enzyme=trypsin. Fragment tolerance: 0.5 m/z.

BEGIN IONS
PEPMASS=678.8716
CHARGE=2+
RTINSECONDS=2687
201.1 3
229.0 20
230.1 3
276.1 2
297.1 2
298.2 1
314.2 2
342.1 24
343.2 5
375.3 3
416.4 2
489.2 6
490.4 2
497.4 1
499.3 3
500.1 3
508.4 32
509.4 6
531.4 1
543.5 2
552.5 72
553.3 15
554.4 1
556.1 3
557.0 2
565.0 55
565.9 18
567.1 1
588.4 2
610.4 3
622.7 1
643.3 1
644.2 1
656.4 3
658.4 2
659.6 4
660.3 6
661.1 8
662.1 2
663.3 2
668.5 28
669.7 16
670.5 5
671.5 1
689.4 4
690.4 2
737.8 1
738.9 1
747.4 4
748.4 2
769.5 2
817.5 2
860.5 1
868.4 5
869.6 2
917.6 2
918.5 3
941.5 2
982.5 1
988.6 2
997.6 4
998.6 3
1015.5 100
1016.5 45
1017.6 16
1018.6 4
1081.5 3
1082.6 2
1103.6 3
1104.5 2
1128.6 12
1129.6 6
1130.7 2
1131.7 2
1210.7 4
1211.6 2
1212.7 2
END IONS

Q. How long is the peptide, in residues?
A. Residue count: 12.

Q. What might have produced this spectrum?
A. VEIPTQTVNVEK 0.99

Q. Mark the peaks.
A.
201.1  a2
229.0  b2
276.1  y2
314.2  a3
342.1  b3
375.3  y3
489.2  y4
490.4  y4 13C
508.4  y9++
565.0  y10++
668.5  b6
669.7  b6 13C
689.4  y6
690.4  y6 13C
817.5  y7
868.4  b8
869.6  b8 13C
918.5  y8
982.5  b9
997.6  y9-H2O
1015.5  y9
1016.5  y9 13C
1081.5  b10
1082.6  b10 13C
1128.6  y10
1129.6  y10 13C
1210.7  b11
1211.6  b11 13C

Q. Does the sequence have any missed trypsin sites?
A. Count: 0.